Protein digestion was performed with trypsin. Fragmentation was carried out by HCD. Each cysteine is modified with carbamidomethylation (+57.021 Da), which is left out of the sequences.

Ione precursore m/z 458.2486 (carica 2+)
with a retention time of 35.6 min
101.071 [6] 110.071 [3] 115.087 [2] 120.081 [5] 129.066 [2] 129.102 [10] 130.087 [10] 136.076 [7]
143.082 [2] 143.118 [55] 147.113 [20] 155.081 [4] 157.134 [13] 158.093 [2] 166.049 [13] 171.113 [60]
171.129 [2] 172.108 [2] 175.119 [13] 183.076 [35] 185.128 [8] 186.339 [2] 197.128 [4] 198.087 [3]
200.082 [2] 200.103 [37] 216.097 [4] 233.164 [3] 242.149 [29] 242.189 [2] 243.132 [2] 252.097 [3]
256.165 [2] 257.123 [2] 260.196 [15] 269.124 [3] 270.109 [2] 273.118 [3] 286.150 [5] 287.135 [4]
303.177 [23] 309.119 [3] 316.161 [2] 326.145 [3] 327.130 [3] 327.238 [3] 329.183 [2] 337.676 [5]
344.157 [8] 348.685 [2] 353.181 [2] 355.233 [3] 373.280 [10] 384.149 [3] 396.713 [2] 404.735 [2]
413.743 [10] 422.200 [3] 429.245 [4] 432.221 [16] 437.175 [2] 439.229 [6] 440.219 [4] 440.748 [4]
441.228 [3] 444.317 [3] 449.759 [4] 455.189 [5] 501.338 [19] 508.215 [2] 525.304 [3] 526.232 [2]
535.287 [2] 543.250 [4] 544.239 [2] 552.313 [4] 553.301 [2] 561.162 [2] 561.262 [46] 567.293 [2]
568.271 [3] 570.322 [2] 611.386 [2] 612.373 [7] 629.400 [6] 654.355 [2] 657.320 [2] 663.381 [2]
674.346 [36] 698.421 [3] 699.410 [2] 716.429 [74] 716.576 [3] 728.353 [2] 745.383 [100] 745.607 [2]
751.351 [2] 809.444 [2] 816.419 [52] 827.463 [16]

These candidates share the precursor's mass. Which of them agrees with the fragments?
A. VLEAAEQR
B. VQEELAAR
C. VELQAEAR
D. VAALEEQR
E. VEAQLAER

Option D: VAALEEQR. b and y ions matched: 4 for A, 2 for B, 2 for C, 11 for D and 2 for E.

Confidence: 0.99
Matched peaks: 101.071 is imm. Q, 115.087 is internal AA-CO, 143.082 is internal AA, 143.118 is a2, 157.134 is internal AL-CO, 158.093 is y1-NH3, 171.113 is b2, 175.119 is y1, 185.128 is internal AL, 242.149 is b3, 243.132 is internal LE, 256.165 is internal AAL, 286.150 is y2-NH3, 303.177 is y2, 327.238 is a4, 337.676 is y5²⁺, 355.233 is b4, 432.221 is y3, 543.250 is y4-H2O, 544.239 is y4-NH3, 561.262 is y4, 657.320 is y5-NH3, 674.346 is y5, 728.353 is y6-NH3, 745.383 is y6, 816.419 is y7
Likely co-fragmented peptide: AQSQGALLK, charge 2, m/z 458.27; its peaks: 147.113 is y1, 200.103 is b2, 260.196 is y2, 287.135 is b3, 373.280 is y3, 444.317 is y4, 501.338 is y5, 629.400 is y6, 716.429 is y7